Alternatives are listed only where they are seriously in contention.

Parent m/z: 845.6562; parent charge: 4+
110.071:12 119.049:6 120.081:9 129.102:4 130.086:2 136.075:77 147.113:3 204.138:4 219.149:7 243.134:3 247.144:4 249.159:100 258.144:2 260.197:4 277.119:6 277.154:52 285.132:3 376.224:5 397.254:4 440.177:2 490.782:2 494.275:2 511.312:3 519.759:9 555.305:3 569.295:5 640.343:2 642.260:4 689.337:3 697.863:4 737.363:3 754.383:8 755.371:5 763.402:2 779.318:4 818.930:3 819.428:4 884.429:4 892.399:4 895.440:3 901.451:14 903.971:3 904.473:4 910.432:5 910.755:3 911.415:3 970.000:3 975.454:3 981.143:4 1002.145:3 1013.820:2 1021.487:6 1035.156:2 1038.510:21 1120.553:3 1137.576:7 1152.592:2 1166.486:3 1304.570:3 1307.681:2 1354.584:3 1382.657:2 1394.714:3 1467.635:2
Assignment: YLVFEYMDHDLM[+15.9949]GLLESGLVHFNENHIK
Reliability: 0.50
Competing matches: YLVFEYM[+15.9949]DHDLMGLLESGLVHFNENHIK - 0.50
The site of the modification is ambiguous.
Protein: Cyclin-dependent kinase 13 (CDK13, Q14004)
Residues: 788-815
Measured neutral mass: 3378.596 Da
Annotated peaks for the first candidate:
ion	m/z
y_1	147.113
y_2	260.197
y_3	397.254
y_5	640.343
y_6	754.383
y_7	901.451
y_8	1038.510
y_8^2	519.759
y_9	1137.576
y_9^2	569.295
y_11	1307.681
y_12	1394.714
y_12^2	697.863
y_14^2	818.930
y_16^2	903.971
y_25^3	1002.145
y_26^3	1035.156
b_2	277.154
b_3	376.224
y_1-H2O	129.102
y_1-NH3	130.086
y_4-NH3	494.275
y_6-NH3	737.363
y_7-NH3	884.429
y_8-NH3	1021.487
y_9-NH3	1120.553
a_2	249.159
int(VF-CO)	219.149
int(LE)	243.134
int(VF)	247.144
int(SGL)	258.144
int(FE)	277.119
int(HF)	285.132
H immonium	110.071
F immonium	120.081
Y immonium	136.075
y_14^2 M+1	819.428
y_16^2 M+1	904.473

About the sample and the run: Organism(s): Homo sapiens. The technique used to fragment the peptides was HCD.